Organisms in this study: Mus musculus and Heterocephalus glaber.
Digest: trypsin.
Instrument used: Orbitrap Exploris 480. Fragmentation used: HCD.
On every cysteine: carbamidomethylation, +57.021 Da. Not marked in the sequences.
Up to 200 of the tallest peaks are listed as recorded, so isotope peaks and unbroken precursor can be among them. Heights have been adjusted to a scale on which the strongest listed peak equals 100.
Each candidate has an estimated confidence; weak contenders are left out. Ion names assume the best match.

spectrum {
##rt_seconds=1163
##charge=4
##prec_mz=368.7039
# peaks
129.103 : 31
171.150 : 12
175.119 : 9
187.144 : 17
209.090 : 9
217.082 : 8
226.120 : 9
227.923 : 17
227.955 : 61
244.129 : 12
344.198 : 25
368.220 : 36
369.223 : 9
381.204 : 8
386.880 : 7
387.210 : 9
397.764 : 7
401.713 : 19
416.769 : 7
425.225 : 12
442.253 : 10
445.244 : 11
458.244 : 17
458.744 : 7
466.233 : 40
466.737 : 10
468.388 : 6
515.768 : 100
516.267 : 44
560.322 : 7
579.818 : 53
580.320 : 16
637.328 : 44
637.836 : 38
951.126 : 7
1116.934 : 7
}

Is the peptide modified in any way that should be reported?
Modifications to report: none.

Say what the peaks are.
515.768 y8++ | 579.818 y9++ | 516.267 y8++ iso1 | 637.328 y10++ | 466.233 y7++ | 637.836 y10++ iso1 | 344.198 y5++ | 401.713 y6++ | 458.244 y11+++ | 580.320 y9++ iso1 | 171.150 a2 | 425.225 y10+++ | 244.129 int. DK | 442.253 y3-NH3 | 466.737 y7++ iso1 | 175.119 y1 | 386.880 y9+++

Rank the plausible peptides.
{"VVDKVEDEVQRR": "high"}